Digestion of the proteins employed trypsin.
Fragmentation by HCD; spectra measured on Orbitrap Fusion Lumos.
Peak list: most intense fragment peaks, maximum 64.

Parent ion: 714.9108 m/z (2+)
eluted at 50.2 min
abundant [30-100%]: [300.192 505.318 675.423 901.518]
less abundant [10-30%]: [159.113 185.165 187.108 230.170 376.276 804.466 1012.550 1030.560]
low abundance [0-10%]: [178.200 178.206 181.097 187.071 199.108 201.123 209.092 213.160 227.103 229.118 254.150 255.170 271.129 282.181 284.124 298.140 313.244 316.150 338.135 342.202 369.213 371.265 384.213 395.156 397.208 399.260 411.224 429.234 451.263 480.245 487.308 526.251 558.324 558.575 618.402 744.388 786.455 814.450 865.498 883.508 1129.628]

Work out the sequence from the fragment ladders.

The neutral mass calculated from the precursor m/z 714.9108 and charge 2+ is 1427.807 Da.

The y series goes from the C-terminus, and its starting value is water plus a proton (19.018):
y1 376.276: +357.258 = K(+229.16)
y2 505.318: +129.042 = E
y3 618.402: +113.084 = L/I
y4 675.423: +57.021 = G
y5 804.466: +129.043 = E
y6 901.518: +97.052 = P
y7 1030.560: +129.042 = E
y8 1129.628: +99.068 = V
End of the y ladder to MH+: 299.19 = residues not identified by this step

b series from the N-terminal end, starting value H+ (1.007):
b2 187.108: +186.101 = perhaps S + V (order unknown)
b3 300.192: +113.084 = L/I
b4 399.260: +99.068 = V

The steps fix <186.101>LVEPEGLEK(+229.16), where a mass stands for residues that they leave open. Leu and Ile weigh the same, so both are written L.

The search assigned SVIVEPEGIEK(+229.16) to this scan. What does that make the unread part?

SV accounts for the 186.101 gap (calc. 186.100).
Its calculated mass is 1427.807 Da, and the precursor gives 1427.807.

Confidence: 0.99
Fragment assignments: 159.113 a_2, 185.165 internal VI-CO, 187.071 internal EG, 187.108 b_2, 199.108 internal EP-CO, 201.123 internal VE-CO, 209.092 internal EP-H2O, 213.160 internal VI, 227.103 internal EP, 229.118 internal VE, 230.170 intact tag, 282.181 b_3-H2O, 284.124 internal PEG, 300.192 b_3, 342.202 internal IVE, 371.265 a_4, 376.276 y_1, 397.208 internal PEGI, 399.260 b_4, 451.263 y_6++, 487.308 y_2-H2O, 505.318 y_2, 526.251 internal PEGIE, 618.402 y_3, 675.423 y_4, 786.455 y_5-H2O, 804.466 y_5, 883.508 y_6-H2O, 901.518 y_6, 1012.550 y_7-H2O, 1030.560 y_7, 1129.628 y_8